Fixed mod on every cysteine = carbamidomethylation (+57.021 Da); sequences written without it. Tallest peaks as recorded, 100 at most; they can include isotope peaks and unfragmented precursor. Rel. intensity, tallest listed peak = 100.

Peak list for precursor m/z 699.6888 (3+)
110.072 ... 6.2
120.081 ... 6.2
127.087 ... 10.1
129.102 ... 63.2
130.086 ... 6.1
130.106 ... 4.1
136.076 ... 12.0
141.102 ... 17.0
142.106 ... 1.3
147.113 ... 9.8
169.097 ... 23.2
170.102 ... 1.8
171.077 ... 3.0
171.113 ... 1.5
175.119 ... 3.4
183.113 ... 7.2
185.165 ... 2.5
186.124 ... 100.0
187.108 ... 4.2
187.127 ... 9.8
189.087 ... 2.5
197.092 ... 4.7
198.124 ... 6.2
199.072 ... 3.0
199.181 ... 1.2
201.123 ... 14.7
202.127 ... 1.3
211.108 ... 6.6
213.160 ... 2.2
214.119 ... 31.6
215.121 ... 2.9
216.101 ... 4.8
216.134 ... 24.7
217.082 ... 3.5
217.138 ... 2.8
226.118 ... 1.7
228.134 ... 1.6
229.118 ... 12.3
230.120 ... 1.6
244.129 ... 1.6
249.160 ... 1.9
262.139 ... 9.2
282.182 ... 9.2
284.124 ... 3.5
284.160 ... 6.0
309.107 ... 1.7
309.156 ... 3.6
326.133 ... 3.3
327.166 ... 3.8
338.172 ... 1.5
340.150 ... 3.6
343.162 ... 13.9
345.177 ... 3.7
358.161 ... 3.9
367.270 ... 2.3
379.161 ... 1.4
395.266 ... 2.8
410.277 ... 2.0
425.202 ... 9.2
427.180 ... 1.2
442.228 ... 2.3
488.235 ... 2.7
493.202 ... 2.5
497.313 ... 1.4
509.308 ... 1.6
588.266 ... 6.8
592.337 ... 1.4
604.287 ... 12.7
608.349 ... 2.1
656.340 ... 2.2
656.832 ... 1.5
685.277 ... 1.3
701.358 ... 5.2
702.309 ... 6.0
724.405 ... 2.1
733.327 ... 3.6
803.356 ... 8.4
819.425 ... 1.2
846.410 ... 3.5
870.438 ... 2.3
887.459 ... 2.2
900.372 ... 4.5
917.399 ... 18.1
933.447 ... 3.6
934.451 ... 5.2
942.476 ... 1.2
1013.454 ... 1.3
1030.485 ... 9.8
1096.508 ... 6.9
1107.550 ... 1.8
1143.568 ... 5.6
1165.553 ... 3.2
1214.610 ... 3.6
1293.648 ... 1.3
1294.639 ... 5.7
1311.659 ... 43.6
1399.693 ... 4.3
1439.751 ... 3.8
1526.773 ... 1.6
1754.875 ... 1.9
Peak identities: 129.102: y1-H2O | 130.086: y1-NH3 | 130.106: y1-H2O M+1 | 136.076: imm Y | 141.102: PA-CO internal | 142.106: PA-CO internal M+1 | 147.113: y1 | 169.097: PA internal | 170.102: PA internal M+1 | 186.124: a2 | 187.127: a2 M+1 | 189.087: ES-CO internal | 197.092: b2-NH3 | 198.124: SK-H2O internal | 199.072: ES-H2O internal | 201.123: VE-CO internal | 202.127: VE-CO internal M+1 | 211.108: VE-H2O internal | 214.119: b2 | 215.121: b2 M+1 | 216.101: NT internal | 216.134: SK internal | 217.082: ES internal | 217.138: SK internal M+1 | 228.134: IN internal | 229.118: VE internal | 230.120: VE internal M+1 | 244.129: y2-H2O | 262.139: y2 | 282.182: PAL internal | 326.133: b3-NH3 | 327.166: ESK-H2O internal | 340.150: EVE-H2O internal | 343.162: b3 | 345.177: ESK internal | 358.161: EVE internal | 379.161: TNY internal | 395.266: PALI internal | 410.277: KPAL internal | 425.202: y3 | 442.228: b4 | 493.202: NTNY internal | 509.308: PALIN internal | 588.266: y4 | 685.277: y5-NH3 | 702.309: y5 | 803.356: y6 | 900.372: y7-NH3 | 917.399: y7 | 942.476: y16²⁺ | 1013.454: y8-NH3 | 1030.485: y8 | 1143.568: y9 | 1214.610: y10 | 1293.648: y11-H2O | 1294.639: y11-NH3 | 1311.659: y11 | 1439.751: y12 | 1526.773: y13
Proposed peptide: NVEVESKPALINTNYYDK
Certainty: 0.99
PTMs: none; Formula: C93H145N23O32; Calculated monoisotopic mass: 2096.0426 Da; Matched intensity: 80%; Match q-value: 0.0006; Observed mass: 2096.045 Da

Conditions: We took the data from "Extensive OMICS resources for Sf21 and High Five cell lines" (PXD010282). Species listed for the study: Spodoptera frugiperda and Trichoplusia ni. Experimental condition: strain: Sf21; material: cells; extract: tryptic peptides, high pH reversed-phase prefractionated; method: MaxQuant Andromeda peak list, HCD FTMS. Proteins were digested with trypsin. The peak lists were processed by MaxQuant, which moves fragments of known charge to their 1+ m/z.